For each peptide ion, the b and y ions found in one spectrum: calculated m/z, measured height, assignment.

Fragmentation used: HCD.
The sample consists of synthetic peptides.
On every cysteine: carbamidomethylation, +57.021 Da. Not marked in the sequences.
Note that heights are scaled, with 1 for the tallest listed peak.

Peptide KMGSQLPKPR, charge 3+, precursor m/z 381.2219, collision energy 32
136.589 = 0.01 "y(2)++"
175.119 = 0.06 "y(1)"
249.163 = 0.08 "y(4)++"
260.143 = 0.01 "b(2)"
266.631 = 0.01 "b(5)++"
272.172 = 0.21 "y(2)"
305.705 = 0.01 "y(5)++"
317.164 = 0.01 "b(3)"
323.173 = 0.01 "b(6)++"
369.735 = 0.01 "y(6)++"
400.267 = 0.07 "y(3)"
404.196 = 0.03 "b(4)"
413.251 = 0.03 "y(7)++"
441.761 = 0.08 "y(8)++"
497.319 = 1.00 "y(4)"
507.282 = 0.08 "y(9)++"
532.255 = 0.05 "b(5)"
610.404 = 0.12 "y(5)"
645.339 = 0.01 "b(6)"
738.462 = 0.03 "y(6)"
825.494 = 0.03 "y(7)"
882.516 = 0.07 "y(8)"

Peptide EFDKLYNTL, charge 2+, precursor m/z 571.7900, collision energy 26
132.102 = 0.82 "y(1)"
233.150 = 1.00 "y(2)"
277.118 = 0.14 "b(2)"
347.193 = 0.23 "y(3)"
506.243 = 0.10 "b(8)++"
510.256 = 0.10 "y(4)"
633.324 = 0.21 "b(5)"
751.435 = 0.20 "y(6)"
796.388 = 0.33 "b(6)"
866.462 = 0.77 "y(7)"
910.430 = 0.44 "b(7)"
1011.478 = 0.27 "b(8)"

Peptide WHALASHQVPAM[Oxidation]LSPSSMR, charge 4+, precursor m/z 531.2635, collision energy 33
175.119 = 0.11 "y(1)"
289.142 = 0.11 "y(5)++"
324.146 = 0.15 "b(2)"
332.658 = 0.02 "y(6)++"
393.191 = 0.02 "y(3)"
395.183 = 0.03 "b(3)"
466.230 = 0.19 "b(8)++"
480.223 = 0.13 "y(4)"
515.765 = 0.37 "b(9)++"
515.926 = 0.02 "b(14)+++"
564.291 = 0.11 "b(10)++"
577.276 = 1.00 "y(5)"
599.809 = 0.44 "b(11)++"
600.303 = 0.25 "y(17)+++"
664.308 = 0.12 "y(6)"
673.327 = 0.15 "b(12)++"
777.392 = 0.10 "y(7)"
931.453 = 0.03 "b(8)"
1030.522 = 0.13 "b(9)"

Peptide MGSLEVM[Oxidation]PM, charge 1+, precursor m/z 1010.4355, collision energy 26
247.111 = 0.45 "y(2)"
276.101 = 0.03 "b(3)"
389.185 = 0.04 "b(4)"
394.146 = 0.71 "y(3)"
493.215 = 0.12 "y(4)"
518.228 = 0.24 "b(5)"
617.296 = 0.36 "b(6)"
622.258 = 0.03 "y(5)"
764.332 = 1.00 "b(7)"
861.384 = 0.03 "b(8)"

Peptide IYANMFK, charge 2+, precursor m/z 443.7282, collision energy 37
147.113 = 0.54 "y(1)"
277.155 = 0.12 "b(2)"
294.181 = 1.00 "y(2)"
348.192 = 0.01 "b(3)"
425.222 = 0.42 "y(3)"
539.265 = 0.30 "y(4)"
593.275 = 0.06 "b(5)"
610.302 = 0.69 "y(5)"
773.365 = 0.37 "y(6)"

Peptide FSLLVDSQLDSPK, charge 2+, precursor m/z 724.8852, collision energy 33
147.113 = 0.04 "y(1)"
235.108 = 0.26 "b(2)"
244.166 = 0.17 "y(2)"
331.198 = 0.26 "y(3)"
348.192 = 0.23 "b(3)"
446.225 = 0.10 "y(4)"
461.276 = 0.12 "b(4)"
551.293 = 0.01 "y(10)++"
559.309 = 0.09 "y(5)"
607.835 = 0.01 "y(11)++"
675.371 = 0.01 "b(6)"
687.367 = 0.04 "y(6)"
774.399 = 0.30 "y(7)"
889.426 = 0.87 "y(8)"
988.495 = 1.00 "y(9)"
1101.579 = 0.47 "y(10)"
1214.663 = 0.10 "y(11)"
1301.695 = 0.06 "y(12)"

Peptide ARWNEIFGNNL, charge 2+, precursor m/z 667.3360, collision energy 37
132.102 = 0.11 "y(1)"
228.146 = 0.08 "b(2)"
246.145 = 0.09 "y(2)"
329.159 = 0.04 "b(5)++"
528.268 = 0.09 "b(4)"
657.310 = 1.00 "b(5)"
770.394 = 0.50 "b(6)"
917.463 = 0.28 "b(7)"
974.484 = 0.20 "b(8)"
1088.527 = 0.21 "b(9)"
1202.570 = 0.07 "b(10)"

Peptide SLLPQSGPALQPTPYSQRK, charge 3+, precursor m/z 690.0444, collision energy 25
147.113 = 0.01 "y(1)"
201.123 = 0.28 "b(2)"
314.207 = 0.09 "b(3)"
389.714 = 0.03 "y(6)++"
431.272 = 0.01 "y(3)"
440.238 = 0.01 "y(7)++"
488.764 = 0.07 "y(8)++"
518.305 = 0.01 "y(4)"
539.319 = 0.01 "b(5)"
552.793 = 0.01 "y(9)++"
609.336 = 0.01 "y(10)++"
626.351 = 0.01 "b(6)"
681.368 = 0.01 "y(5)"
683.372 = 0.01 "b(7)"
693.380 = 0.04 "y(12)++"
721.891 = 0.07 "y(13)++"
765.407 = 0.15 "y(14)++"
778.421 = 0.11 "y(6)"
780.425 = 0.03 "b(8)"
829.436 = 0.05 "y(15)++"
851.462 = 0.01 "b(9)"
877.963 = 1.00 "y(16)++"
879.468 = 0.01 "y(7)"
934.505 = 0.05 "y(17)++"
964.546 = 0.01 "b(10)"
976.521 = 0.16 "y(8)"
1092.605 = 0.01 "b(11)"
1104.580 = 0.02 "y(9)"
1217.664 = 0.01 "y(10)"
1385.754 = 0.01 "y(12)"
1442.775 = 0.01 "y(13)"
1529.807 = 0.01 "y(14)"

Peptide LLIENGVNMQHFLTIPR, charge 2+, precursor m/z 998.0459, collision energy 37
175.119 = 0.35 "y(1)"
227.175 = 1.00 "b(2)"
272.172 = 0.81 "y(2)"
385.256 = 0.28 "y(3)"
486.303 = 0.47 "y(4)"
599.388 = 0.42 "y(5)"
746.456 = 0.43 "y(6)"
883.515 = 0.67 "y(7)"
1011.573 = 0.54 "y(8)"
1142.614 = 0.35 "y(9)"
1256.657 = 0.67 "y(10)"
1355.725 = 0.24 "y(11)"
1412.747 = 0.53 "y(12)"
1526.790 = 0.52 "y(13)"

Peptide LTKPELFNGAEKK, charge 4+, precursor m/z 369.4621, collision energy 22
138.108 = 0.01 "y(2)++"
147.113 = 0.03 "y(1)"
215.139 = 0.03 "b(2)"
238.147 = 0.01 "y(4)++"
265.145 = 0.01 "y(7)+++"
266.658 = 0.04 "y(5)++"
275.208 = 0.05 "y(2)"
285.168 = 0.01 "b(5)++"
323.680 = 0.03 "y(6)++"
341.710 = 0.01 "b(6)++"
378.205 = 0.03 "y(10)+++"
397.214 = 0.06 "y(7)++"
404.250 = 0.05 "y(3)"
420.903 = 0.12 "y(11)+++"
443.578 = 0.01 "b(12)+++"
453.756 = 0.04 "y(8)++"
454.586 = 0.67 "y(12)+++"
472.266 = 0.02 "b(8)++"
475.287 = 0.03 "y(4)"
500.777 = 0.02 "b(9)++"
518.277 = 0.02 "y(9)++"
532.309 = 0.09 "y(5)"
566.803 = 1.00 "y(10)++"
569.329 = 0.06 "b(5)"
630.851 = 0.01 "y(11)++"
646.352 = 0.10 "y(6)"
682.413 = 0.01 "b(6)"
793.420 = 0.03 "y(7)"
829.482 = 0.01 "b(7)"
906.504 = 0.03 "y(8)"
1035.547 = 0.01 "y(9)"

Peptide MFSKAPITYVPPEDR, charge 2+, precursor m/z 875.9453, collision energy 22
175.119 = 0.03 "y(1)"
279.116 = 0.03 "b(2)"
290.146 = 0.04 "y(2)"
366.148 = 0.03 "b(3)"
494.243 = 0.17 "b(4)"
516.241 = 0.02 "y(4)"
565.280 = 0.41 "b(5)"
613.294 = 0.43 "y(5)"
629.327 = 0.01 "y(11)++"
662.333 = 0.01 "b(6)"
693.375 = 0.05 "y(12)++"
712.362 = 0.06 "y(6)"
736.891 = 0.12 "y(13)++"
775.417 = 0.04 "b(7)"
810.425 = 0.02 "y(14)++"
875.426 = 1.00 "y(7)"
976.473 = 0.07 "y(8)"
1039.528 = 0.03 "b(9)"
1089.557 = 0.02 "y(9)"
1138.597 = 0.26 "b(10)"
1186.610 = 0.66 "y(10)"
1235.649 = 0.01 "b(11)"
1257.647 = 0.18 "y(11)"
1461.745 = 0.01 "b(13)"
1472.774 = 0.01 "y(13)"
1576.772 = 0.02 "b(14)"

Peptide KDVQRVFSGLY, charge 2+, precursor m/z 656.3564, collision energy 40
182.081 = 1.00 "y(1)"
244.129 = 0.25 "b(2)"
295.165 = 0.17 "y(2)"
314.182 = 0.15 "b(5)++"
343.198 = 0.10 "b(3)"
437.251 = 0.04 "b(7)++"
480.767 = 0.03 "b(8)++"
509.277 = 0.15 "b(9)++"
565.819 = 0.03 "b(10)++"
627.357 = 0.31 "b(5)"
726.426 = 0.10 "b(6)"
841.457 = 0.14 "y(7)"
873.494 = 0.08 "b(7)"
969.515 = 0.22 "y(8)"
1017.548 = 0.74 "b(9)"
1068.584 = 0.37 "y(9)"
1130.632 = 0.09 "b(10)"
1183.611 = 0.45 "y(10)"